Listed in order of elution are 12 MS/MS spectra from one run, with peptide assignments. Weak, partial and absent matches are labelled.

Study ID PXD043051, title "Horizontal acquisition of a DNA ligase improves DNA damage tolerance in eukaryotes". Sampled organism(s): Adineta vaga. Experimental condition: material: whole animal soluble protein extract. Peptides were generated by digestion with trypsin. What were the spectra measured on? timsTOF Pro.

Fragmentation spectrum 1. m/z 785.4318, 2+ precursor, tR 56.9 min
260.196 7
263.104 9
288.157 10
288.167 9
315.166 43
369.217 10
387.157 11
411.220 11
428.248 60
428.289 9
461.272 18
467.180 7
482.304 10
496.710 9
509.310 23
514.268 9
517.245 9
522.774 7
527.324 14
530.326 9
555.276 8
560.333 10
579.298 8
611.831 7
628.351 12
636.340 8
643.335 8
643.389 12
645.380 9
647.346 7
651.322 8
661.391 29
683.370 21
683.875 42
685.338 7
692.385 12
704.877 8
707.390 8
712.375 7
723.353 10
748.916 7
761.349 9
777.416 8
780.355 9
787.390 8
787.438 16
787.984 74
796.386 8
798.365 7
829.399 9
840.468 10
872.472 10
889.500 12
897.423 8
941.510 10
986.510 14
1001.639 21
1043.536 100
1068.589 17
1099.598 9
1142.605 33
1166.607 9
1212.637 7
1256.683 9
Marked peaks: 1043.536 y10, 428.248 b4, 315.166 b3, 683.875 y13-NH3++, 1142.605 y11, 661.391 y6, 509.310 b5-H2O, 683.370 y13-H2O++, 461.272 y4, 986.510 y9, 527.324 b5, 628.351 y12++, 692.385 y13++, 889.500 y8, 643.389 y6-H2O, 411.220 b4-NH3, 872.472 y8-NH3, 560.333 y5, 796.386 b8
Peptide: SVQLVGD(-18.01)DLTVTNVK (probable)
Calculated mass: 1568.8410 Da | Explained intensity: 50% | Measured neutral mass: 1568.849 Da

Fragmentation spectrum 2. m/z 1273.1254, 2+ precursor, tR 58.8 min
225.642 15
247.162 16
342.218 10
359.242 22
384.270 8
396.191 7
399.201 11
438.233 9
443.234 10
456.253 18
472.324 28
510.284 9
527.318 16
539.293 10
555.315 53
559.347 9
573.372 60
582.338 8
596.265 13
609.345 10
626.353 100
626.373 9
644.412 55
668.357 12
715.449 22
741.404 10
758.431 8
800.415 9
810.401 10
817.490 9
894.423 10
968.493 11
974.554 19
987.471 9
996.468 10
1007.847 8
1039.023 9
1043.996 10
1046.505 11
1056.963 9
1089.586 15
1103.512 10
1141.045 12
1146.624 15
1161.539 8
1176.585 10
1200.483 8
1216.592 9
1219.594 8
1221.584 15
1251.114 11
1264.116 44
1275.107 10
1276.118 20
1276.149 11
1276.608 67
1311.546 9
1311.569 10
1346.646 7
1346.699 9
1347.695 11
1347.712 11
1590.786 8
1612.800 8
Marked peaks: 626.353 b6, 573.372 y5, 644.412 y6, 555.315 b5, 1264.116 p-H2O++, 472.324 y4, 359.242 y3, 715.449 y7, 974.554 y10, 456.253 b4, 527.318 a5, 1146.624 y12, 1089.586 y11, 1347.712 y14 M+1, 1347.695 y14 M+1, 399.201 internal VANN, 342.218 y3-NH3, 894.423 y18-H2O++, 1311.569 b12-NH3, 987.471 y20-NH3++, 438.233 b4-H2O, 1346.699 y14, 1216.592 y24++, 1590.786 y16
Peptide: LVQDVANNTN(+0.98)EEAGDGTTAATILAR (likely) or LVQDVANN(+0.98)TNEEAGDGTTAATILAR (unlikely) or LVQDVAN(+0.98)NTNEEAGDGTTAATILAR (unlikely)
These differ only in where the modification sits.
Measured neutral mass: 2544.236 Da

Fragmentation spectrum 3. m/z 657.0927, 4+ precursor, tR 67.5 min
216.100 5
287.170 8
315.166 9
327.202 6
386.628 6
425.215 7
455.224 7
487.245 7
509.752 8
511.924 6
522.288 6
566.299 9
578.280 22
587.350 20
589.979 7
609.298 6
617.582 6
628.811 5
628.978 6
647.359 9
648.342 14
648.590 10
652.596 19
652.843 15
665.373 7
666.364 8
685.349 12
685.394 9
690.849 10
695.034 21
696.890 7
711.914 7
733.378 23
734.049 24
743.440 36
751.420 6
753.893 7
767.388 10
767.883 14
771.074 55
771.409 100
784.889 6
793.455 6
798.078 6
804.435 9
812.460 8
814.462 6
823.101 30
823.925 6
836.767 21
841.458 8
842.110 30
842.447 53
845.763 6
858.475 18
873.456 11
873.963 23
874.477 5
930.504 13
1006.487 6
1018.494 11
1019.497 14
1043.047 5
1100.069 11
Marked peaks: 771.409 y20+++ M+1, 771.074 y20+++, 842.447 y23+++ M+1, 743.440 y7, 842.110 y23+++, 823.101 y22+++, 873.963 y15++ M+1, 733.378 y19+++, 578.280 y10++, 695.034 y18+++, 587.350 y5, 652.596 p-H2O++++, 858.475 y8, 652.843 p-NH3++++, 767.883 y13++ M+1, 1019.497 y9 M+1, 873.456 y15++, 1018.494 y9, 767.388 y13++, 315.166 b4, 804.435 b15++, 287.170 a4, 509.752 y9++, 589.979 b16+++, 327.202 internal GGVL, 823.925 y14++, 511.924 y13+++, 216.100 b3
Peptide: TGGVLDSHLVLHQLHC(+57.02)N(+0.98)GVLEGIR (confident)
Calculated mass: 2624.3493 Da | Explained intensity: 66% | Measured neutral mass: 2624.342 Da

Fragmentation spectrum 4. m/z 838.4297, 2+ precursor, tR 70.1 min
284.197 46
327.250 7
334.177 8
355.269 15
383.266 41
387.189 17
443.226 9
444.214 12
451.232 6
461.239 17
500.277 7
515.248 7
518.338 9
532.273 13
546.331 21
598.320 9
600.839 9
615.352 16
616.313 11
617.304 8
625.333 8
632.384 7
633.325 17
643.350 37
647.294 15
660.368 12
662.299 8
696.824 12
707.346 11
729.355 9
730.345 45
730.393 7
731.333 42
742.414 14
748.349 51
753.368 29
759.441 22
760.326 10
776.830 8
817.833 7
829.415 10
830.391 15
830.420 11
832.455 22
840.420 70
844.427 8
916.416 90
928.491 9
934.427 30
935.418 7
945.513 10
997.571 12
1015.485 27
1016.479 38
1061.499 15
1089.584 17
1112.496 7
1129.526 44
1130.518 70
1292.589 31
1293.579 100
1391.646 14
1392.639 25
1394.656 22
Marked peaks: 1293.579 y11, 916.416 y8-H2O, 1130.518 y10, 748.349 y7, 284.197 b3, 730.345 y7-H2O, 731.333 y7-NH3, 383.266 b4, 1016.479 y9-NH3, 643.350 b6, 934.427 y8, 753.368 y13++, 1015.485 y9-H2O, 1392.639 y12, 546.331 b5, 633.325 y6, 387.189 y3-NH3, 461.239 y4, 615.352 a6, 355.269 a4, 647.294 y11++, 742.414 b7, 532.273 y5, 696.824 y12++, 444.214 y4-NH3, 829.415 p-H2O++, 443.226 y4-H2O, 928.491 b8, 518.338 a5, 625.333 b6-H2O, 515.248 y5-NH3, 1112.496 y10-H2O
Peptide: GLIVYN(-17.03)VWDTAGQEK (unlikely)
Measured neutral mass: 1674.845 Da

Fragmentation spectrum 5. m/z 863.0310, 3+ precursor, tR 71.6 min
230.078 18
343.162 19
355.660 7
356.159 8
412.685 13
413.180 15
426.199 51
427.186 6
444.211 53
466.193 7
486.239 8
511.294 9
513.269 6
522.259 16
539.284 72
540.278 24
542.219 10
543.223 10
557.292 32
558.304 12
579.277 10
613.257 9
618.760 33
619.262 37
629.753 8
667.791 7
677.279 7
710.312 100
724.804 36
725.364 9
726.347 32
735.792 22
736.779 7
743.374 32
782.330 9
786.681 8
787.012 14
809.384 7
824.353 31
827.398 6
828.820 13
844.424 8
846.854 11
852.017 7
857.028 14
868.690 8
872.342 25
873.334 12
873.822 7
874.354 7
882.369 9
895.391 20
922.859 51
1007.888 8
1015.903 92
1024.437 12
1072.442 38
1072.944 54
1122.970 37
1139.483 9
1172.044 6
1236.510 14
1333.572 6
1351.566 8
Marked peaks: 1015.903 y18++, 539.284 b5-H2O, 1072.944 y19++ M+1, 444.211 b4, 922.859 y17++, 426.199 b4-H2O, 1072.442 y19++, 619.262 y11++ M+1, 1122.970 y20++, 724.804 y13++, 618.760 y11++, 726.347 b6-NH3, 743.374 b6, 557.292 b5, 872.342 y16++, 343.162 b3, 230.078 b2, 413.180 y3, 1236.510 y11, 787.012 y21+++ M+1, 857.028 p-H2O+++, 828.820 y15++, 542.219 y4, 725.364 b6-H2O, 1139.483 b10, 786.681 y21+++, 844.424 b7, 1351.566 b12, 427.186 b4-NH3, 827.398 b7-NH3, 1333.572 b12-H2O
Peptide: DNLTLWTSDAPDADEANPPEEHQ plus a sodium ion in place of a proton (+21.982 Da), site not determined (probable)
Protein match: 14-3-3 domain-containing protein (BJG266_LOCUS13624, A0A814XEX3) | Location: 224-246 | Measured neutral mass: 2586.071 Da

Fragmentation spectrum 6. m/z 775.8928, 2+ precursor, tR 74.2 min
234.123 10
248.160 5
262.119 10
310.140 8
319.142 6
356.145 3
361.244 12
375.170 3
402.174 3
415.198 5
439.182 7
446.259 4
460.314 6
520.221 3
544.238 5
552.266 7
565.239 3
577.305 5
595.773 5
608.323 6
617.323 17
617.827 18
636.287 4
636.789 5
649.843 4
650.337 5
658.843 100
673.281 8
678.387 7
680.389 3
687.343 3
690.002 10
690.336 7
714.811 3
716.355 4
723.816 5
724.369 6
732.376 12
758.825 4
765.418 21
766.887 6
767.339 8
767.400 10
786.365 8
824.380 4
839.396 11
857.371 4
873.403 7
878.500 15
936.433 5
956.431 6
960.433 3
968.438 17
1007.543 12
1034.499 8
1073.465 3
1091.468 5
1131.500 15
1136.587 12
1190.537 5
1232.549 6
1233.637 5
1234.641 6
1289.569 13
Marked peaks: 658.843 y12++, 765.418 y7, 617.827 y11++ M+1, 617.323 y11++, 878.500 y8, 732.376 y13++, 361.244 y3, 1136.587 y10, 1007.543 y9, 310.140 internal T(-18.01)PE, 673.281 b6, 786.365 b7, 873.403 b8, 439.182 internal T(-18.01)PEE, 678.387 y6, 766.887 p-H2O++, 1234.641 y11 M+1, 608.323 y11-H2O++, 460.314 y4, 415.198 b4, 248.160 y2, 1190.537 b11, 1091.468 b10, 650.337 y12-NH3++, 544.238 b5, 1233.637 y11, 649.843 y12-H2O++, 960.433 b9, 1073.465 b10-H2O, 356.145 internal PEE
Peptide: SFT(-18.01)PEEISSMVLTK (probable)
Calculated mass: 1549.7698 Da | Explained intensity: 60% | Measured neutral mass: 1549.771 Da

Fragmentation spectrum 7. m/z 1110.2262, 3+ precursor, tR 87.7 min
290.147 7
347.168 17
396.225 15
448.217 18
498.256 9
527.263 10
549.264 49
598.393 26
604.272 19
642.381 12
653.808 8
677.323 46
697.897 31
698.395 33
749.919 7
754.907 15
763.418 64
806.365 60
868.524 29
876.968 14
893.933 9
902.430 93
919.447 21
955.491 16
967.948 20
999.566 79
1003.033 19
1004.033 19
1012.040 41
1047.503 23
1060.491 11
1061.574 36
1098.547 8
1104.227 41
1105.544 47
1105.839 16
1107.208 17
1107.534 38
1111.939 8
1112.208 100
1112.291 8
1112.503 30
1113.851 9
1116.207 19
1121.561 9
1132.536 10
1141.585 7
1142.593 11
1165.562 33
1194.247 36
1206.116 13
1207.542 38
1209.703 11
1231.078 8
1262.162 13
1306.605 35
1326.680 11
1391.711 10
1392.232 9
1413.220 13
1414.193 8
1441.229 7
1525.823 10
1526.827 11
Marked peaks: 902.430 y16++, 999.566 b10, 763.418 b15++, 1104.227 p-H2O+++, 698.395 b14++ M+1, 1165.562 y21++, 697.897 b14++, 868.524 b9, 598.393 b6, 967.948 y17++, 448.217 y4, 347.168 y3, 754.907 b15-NH3++, 396.225 internal PLGQ, 1060.491 y19++, 1526.827 b15 M+1, 1209.703 b12, 1525.823 b15, 527.263 internal PLGQM, 1231.078 y22++, 1441.229 b27++, 290.147 y2
Peptide: KAALTIGNVMPLGQMP(+15.99)EGTIVC(+57.02)QIE(+14.02)QATGDR (possible)
Measured neutral mass: 3327.657 Da

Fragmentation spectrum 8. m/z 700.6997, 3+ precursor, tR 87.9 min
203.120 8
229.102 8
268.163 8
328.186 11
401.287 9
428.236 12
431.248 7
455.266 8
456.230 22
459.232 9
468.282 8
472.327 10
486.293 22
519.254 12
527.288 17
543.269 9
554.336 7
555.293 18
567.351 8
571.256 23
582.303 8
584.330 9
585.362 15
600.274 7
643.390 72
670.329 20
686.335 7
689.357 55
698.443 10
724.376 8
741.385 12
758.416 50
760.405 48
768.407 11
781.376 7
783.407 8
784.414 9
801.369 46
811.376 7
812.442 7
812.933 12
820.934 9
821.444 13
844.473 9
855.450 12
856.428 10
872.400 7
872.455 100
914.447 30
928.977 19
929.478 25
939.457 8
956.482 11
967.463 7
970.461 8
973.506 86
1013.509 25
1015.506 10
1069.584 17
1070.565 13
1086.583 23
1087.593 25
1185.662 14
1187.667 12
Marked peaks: 872.455 y8, 973.506 y9, 643.390 y6, 758.416 y7, 801.369 b8, 914.447 b9, 1013.509 b10, 1087.593 y10 M+1, 1086.583 y10, 456.230 internal PMGGI, 555.293 internal PMGGIV, 1069.584 y10-NH3, 1185.662 y11, 741.385 y7-NH3, 328.186 internal VLD, 956.482 y9-NH3, 472.327 y4, 401.287 y3, 459.232 b4, 820.934 y16++, 584.330 y11-H2O++, 203.120 a2, 229.102 internal PM, 812.442 y16-NH3++
Peptide: MVLDPMGGIVLTNDGNAILR at M+1 (probable)
Calculated mass: 2098.0915 Da | Explained intensity: 55% | Measured neutral mass: 2099.077 Da (M+1 peak)

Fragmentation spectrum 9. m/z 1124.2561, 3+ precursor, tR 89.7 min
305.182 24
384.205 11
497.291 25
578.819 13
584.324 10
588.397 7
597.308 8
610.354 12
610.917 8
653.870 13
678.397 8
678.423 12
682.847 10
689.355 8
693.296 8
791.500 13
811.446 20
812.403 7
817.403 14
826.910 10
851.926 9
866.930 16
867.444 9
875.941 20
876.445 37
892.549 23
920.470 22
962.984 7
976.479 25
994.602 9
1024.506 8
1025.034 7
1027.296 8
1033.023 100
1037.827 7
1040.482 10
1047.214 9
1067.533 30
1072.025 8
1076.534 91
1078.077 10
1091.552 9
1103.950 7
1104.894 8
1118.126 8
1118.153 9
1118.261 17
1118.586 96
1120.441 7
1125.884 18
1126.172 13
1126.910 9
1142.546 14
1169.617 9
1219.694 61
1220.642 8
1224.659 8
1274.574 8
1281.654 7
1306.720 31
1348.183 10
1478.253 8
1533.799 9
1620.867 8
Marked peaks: 1033.023 b19++, 1118.586 p-NH3+++, 1076.534 b20++, 1219.694 y11, 1306.720 y12, 1067.533 b20-H2O++, 976.479 b18++, 305.182 y3, 892.549 y8, 1118.261 p-H2O+++, 653.870 y12++, 791.500 y7, 678.423 y6, 610.354 y11++, 384.205 internal HFV, 1533.799 b28++, 689.355 internal PETTLF, 1024.506 b19-NH3++
Peptide: AHFVSNIDGTHISETVSK(+27.99)LSPETTLFIIASK (unlikely) or AHFVS(+27.99)NIDGTHISETVSKLSPETTLFIIASK (unlikely) or AHFVSNIDGTHISETVS(+27.99)KLSPETTLFIIASK (unlikely) or AHFVSNIDGTHIS(+27.99)ETVSKLSPETTLFIIASK (unlikely)
These differ only in where the modification sits.
Measured neutral mass: 3369.746 Da

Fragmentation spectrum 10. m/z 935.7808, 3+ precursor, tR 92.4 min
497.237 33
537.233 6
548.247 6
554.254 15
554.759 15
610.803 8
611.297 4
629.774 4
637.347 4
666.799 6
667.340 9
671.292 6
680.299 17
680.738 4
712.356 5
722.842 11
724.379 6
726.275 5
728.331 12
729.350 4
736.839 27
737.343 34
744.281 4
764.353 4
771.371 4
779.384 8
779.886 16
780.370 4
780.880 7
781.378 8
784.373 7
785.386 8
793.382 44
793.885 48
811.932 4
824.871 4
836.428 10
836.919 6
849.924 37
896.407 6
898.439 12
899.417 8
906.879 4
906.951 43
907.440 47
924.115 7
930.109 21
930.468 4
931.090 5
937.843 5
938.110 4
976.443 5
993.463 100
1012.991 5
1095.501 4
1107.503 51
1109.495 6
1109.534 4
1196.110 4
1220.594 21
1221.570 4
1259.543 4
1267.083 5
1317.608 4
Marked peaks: 993.463 y8, 1107.503 y9, 793.885 b13++ M+1, 793.382 b13++, 906.951 b15++, 849.924 b14++, 737.343 b12++ M+1, 497.237 y8++, 736.839 b12++, 1220.594 y10, 930.109 p-NH3+++, 680.299 b11++, 554.759 y9++ M+1, 554.254 y9++, 898.439 b15-NH3++, 728.331 b12-NH3++, 667.340 y5, 781.378 y6, 610.803 y10++, 784.373 b13-H2O++, 548.247 b9++, 671.292 b11-H2O++, 896.407 y7, 976.443 y8-NH3, 1012.991 b17++, 726.275 b6-H2O, 629.774 b10++, 764.353 y6-NH3, 744.281 b6
Peptide: C(+39.99)KDDELTHLYTLILNPDNTYEVR (likely)
Measured neutral mass: 2804.321 Da

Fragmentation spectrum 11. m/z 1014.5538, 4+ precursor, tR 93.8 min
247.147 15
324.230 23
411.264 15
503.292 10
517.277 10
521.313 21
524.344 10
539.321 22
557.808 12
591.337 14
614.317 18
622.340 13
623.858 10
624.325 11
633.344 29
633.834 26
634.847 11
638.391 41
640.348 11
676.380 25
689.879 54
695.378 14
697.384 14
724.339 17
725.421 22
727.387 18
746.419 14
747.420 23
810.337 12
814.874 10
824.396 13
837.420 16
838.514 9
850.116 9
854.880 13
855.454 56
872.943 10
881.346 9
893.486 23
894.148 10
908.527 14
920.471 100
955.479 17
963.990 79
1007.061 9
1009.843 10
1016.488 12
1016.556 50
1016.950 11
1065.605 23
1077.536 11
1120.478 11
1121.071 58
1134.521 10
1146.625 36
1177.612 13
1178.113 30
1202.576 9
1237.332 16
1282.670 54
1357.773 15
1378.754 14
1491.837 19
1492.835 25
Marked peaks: 920.471 y16++, 963.990 y17++, 1121.071 y20++, 1282.670 y23++, 689.879 b14++, 638.391 internal PLLSQV, 1146.625 b12-H2O, 1178.113 y21++ M+1, 633.344 b13++, 1492.835 b15 M+1, 324.230 internal IIP, 539.321 internal PLLSQ, 1491.837 b15, 955.479 y17-NH3++, 1237.332 y35+++, 247.147 b2, 411.264 internal PLLS, 1378.754 b14, 746.419 b15++, 1177.612 y21++, 1077.536 y19++, 624.325 b13-H2O++, 503.292 y4, 1007.061 b20-NH3++
Peptide: VFVPVIGGHSGNTIIPLLSQVSPPVSFSQQELTTLTNR with a sodium ion in place of a proton (+21.982 Da); the site is not settled (possible)
Measured neutral mass: 4054.186 Da

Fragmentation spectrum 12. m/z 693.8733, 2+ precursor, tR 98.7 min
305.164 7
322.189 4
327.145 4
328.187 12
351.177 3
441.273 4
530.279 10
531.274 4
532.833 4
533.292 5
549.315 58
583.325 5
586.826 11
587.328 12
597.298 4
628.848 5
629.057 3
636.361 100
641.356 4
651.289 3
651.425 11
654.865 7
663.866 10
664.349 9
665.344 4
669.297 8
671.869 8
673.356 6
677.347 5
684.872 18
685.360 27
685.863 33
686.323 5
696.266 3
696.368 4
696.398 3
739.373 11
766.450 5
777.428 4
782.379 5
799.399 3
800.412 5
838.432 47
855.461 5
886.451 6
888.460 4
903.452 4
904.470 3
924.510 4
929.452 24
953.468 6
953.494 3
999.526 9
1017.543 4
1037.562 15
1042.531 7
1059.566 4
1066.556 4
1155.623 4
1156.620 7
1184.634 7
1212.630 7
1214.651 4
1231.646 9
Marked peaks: 636.361 y10++, 549.315 y4, 838.432 b7, 685.863 p-NH3++ M+1, 685.360 p-NH3++, 929.452 y7-NH3, 684.872 p-H2O++, 328.187 b3, 587.328 y9++ M+1, 586.826 y9++, 530.279 y8++, 669.297 y5-NH3, 305.164 y2-NH3, 1184.634 a10, 1212.630 b10, 1042.531 y8-NH3, 686.323 y5, 782.379 y6-NH3, 322.189 y2, 1155.623 y9-NH3, 441.273 b4, 1059.566 y8
Peptide: DVLLFIDNIFR plus a sodium ion in place of a proton (+21.982 Da), site not determined (probable)
Measured neutral mass: 1385.732 Da